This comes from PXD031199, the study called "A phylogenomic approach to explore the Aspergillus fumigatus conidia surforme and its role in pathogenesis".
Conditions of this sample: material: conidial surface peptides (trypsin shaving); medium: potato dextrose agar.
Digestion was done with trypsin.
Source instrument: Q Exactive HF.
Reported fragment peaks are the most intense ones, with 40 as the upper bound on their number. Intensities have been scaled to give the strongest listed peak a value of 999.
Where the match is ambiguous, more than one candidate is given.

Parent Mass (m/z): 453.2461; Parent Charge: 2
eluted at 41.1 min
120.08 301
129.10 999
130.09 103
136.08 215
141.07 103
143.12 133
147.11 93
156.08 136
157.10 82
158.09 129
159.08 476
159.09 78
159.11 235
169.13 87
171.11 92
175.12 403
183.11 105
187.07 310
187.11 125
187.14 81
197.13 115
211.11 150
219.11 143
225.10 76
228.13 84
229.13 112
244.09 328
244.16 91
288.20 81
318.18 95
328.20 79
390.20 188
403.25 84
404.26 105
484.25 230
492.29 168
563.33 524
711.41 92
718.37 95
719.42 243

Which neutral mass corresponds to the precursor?
The m/z less the proton mass (1.00728), all multiplied by 2, is 904.478 Da.

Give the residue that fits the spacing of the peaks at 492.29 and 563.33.
That is a gap of 71.04, so it matches alanine (A) (residue mass 71.04).

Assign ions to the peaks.
immonium F (120.08), int GV-CO (129.10), int VA-CO (143.12), int GV (157.10), y(1)-NH3 (158.09), a(2) (159.08), int VA (171.11), y(1) (175.12), b(2) (187.07), int AF (219.11), int AGV (228.13), y(2)-NH3 (229.13), b(3) (244.09), int VAF (318.18), y(3)-NH3 (328.20), y(4) (492.29), y(5) (563.33), y(7) (719.42)

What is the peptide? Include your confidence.
DAGVAFVAR
Certainty: confident, 99%
Lower-ranked matches: none in contention

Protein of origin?
Hydrophobic surface binding protein A-domain-containing protein (ALT_0314, A0AAN6BRX2, Aspergillus lentulus), residues 118 to 126; number of other genes with the same peptide: 3.